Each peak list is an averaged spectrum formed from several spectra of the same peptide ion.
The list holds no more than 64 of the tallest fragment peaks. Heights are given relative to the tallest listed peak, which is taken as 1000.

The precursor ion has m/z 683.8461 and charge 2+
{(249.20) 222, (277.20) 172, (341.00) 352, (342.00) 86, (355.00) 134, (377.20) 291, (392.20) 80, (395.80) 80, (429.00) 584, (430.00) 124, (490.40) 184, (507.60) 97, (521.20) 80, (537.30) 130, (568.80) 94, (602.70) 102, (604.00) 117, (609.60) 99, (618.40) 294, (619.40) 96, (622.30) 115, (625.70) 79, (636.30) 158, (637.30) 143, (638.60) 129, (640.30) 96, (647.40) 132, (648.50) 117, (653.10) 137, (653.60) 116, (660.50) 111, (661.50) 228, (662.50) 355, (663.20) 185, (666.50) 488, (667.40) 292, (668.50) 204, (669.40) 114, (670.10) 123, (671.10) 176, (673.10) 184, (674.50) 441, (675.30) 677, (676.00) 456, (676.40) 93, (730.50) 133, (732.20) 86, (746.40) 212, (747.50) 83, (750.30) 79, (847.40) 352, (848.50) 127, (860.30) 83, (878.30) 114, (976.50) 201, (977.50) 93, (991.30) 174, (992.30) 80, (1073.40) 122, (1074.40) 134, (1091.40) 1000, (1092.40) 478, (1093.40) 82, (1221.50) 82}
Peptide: YLNETQQLTEK, probability 0.99
Calculated mass: 1365.6776 Da; Cleavages seen: 8 of 10
Assignments: 249.20 is a2; 277.20 is b2; 377.20 is y3; 490.40 is y4; 618.40 is y5; 619.40 is y5 13C; 675.30 is precursor-18^2; 746.40 is y6; 747.50 is y6 13C; 847.40 is y7; 848.50 is y7 13C; 860.30 is b7-17; 976.50 is y8; 977.50 is y8 13C; 1091.40 is b9; 1092.40 is b9 13C

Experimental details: Sample: Rattus norvegicus. Fragmented by CID. Fragment tolerance: 0.5 m/z.